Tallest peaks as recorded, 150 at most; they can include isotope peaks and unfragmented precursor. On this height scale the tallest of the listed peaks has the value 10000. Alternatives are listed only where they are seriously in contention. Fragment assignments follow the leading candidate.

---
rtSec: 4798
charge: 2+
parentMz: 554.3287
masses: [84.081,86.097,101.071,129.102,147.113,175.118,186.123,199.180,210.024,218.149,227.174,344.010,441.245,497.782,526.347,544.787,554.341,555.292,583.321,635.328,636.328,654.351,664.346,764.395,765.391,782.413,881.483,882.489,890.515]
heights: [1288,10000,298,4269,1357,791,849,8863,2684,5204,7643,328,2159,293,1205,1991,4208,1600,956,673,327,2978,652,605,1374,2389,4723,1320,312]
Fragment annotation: y1 +K 147.11, y2 +A 218.15, y5 +HLD 583.32, y6 +A 654.35, y7 +Q 782.41, y8 +V 881.48, y8^2 441.25, y9^2 +L 497.78, b2 +LL 227.17, b8 890.52, y1-H2O 129.10, y7-H2O 764.40, y7-NH3 765.39, a2 199.18, Imm-K-NH3 84.08, Imm-L/I 86.10, Imm-Q 101.07, y8+i 882.49
Likeliest peptide: LLVQAHLDAK
Reliability: secure, 99%
Chemical formula: C50H86N14O14
Error: -1.8 ppm
Explained intensity: 79%
Bond coverage: 7 of 9
Protein's organism: Pseudomonas putida
Residues the ladder does not order: H6-D8

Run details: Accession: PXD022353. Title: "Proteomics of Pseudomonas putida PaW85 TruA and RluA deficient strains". Sample source (organism): Pseudomonas putida KT2440. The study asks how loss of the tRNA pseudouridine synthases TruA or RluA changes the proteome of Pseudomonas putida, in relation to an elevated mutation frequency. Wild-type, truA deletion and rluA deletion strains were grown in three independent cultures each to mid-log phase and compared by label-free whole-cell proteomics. Recorded for this sample: strain: PaW85 (KT2440 isogenic); material: whole cells; genotype: rluA deletion; medium: M9 glucose + casamino acids; time: mid-log phase. Proteolysis: trypsin. The measurements were made on LTQ Orbitrap XL.